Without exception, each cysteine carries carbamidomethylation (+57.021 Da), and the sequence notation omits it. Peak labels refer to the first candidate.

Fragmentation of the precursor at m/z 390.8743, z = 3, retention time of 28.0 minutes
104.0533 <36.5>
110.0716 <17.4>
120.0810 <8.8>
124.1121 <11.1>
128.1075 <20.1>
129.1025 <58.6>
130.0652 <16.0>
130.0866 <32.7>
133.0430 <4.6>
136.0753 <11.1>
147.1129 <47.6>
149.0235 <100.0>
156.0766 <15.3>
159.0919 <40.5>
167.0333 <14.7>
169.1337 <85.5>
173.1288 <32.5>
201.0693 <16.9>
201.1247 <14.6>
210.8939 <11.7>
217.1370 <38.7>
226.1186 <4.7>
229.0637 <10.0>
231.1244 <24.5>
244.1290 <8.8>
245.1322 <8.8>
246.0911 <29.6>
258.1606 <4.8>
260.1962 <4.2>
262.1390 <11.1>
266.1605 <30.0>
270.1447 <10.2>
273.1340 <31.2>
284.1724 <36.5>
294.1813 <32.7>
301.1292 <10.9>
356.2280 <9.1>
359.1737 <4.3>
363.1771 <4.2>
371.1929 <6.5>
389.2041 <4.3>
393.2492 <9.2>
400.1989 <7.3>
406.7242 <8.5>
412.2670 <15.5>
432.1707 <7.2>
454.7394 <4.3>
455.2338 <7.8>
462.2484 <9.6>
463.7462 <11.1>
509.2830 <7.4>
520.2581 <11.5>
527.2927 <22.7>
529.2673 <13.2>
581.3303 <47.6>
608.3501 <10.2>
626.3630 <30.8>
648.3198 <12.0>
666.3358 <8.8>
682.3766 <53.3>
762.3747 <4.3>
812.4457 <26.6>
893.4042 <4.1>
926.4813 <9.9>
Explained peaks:
| m/z | ion |
|---|---|
| 129.1025 | y1-H2O |
| 147.1129 | y1 |
| 159.0919 | Imm-W |
| 217.1370 | a2 |
| 104.0533 | Imm-M |
| 284.1724 | y2 |
| 130.0866 | y1-NH3 |
| 626.3630 | y5 |
| 266.1605 | y2-H2O |
| 812.4457 | y6 |
| 527.2927 | y4 |
| 110.0716 | Imm-H |
| 412.2670 | y3 |
| 529.2673 | y8²⁺ |
| 520.2581 | y8-H2O²⁺ |
| 463.7462 | y7²⁺ |
| 608.3501 | y5-H2O |
| 926.4813 | y7 |
| 245.1322 | b2 |
| 406.7242 | y6²⁺ |
| 455.2338 | y7-NH3²⁺ |
| 509.2830 | y4-H2O |
| 400.1989 | int. NWV |
| 432.1707 | int. MNW |
| 359.1737 | b3 |
| 454.7394 | y7-H2O²⁺ |
Suggested sequence: LMNWVDKHK, confident, 99%
PTMs: none | Chemical formula: C53H83N15O13S | Precursor mass error: -0.4 ppm | Explained intensity: 43% | Bonds covered: 8 of 8 | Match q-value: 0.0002 | Protein: Pyruvate, phosphate dikinase (ppdK, Q181Z4) | Precursor neutral mass: 1169.601 Da | Residues whose order the peaks leave open: none
Looks chimeric with: VTSTVFK [z=2] - b2 201.1247, y2 294.1813, b4 389.2041, y3 393.2492, y5 581.3303, y6 682.3766

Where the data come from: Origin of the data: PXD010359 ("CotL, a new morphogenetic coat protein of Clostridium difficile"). Sample from Clostridioides difficile 630. Sample conditions: strain: 630; material: spores; extract: total spore proteins, urea 8 M. Protease for the digest: trypsin. The instrument was Q Exactive HF, and the fragmentation method was HCD.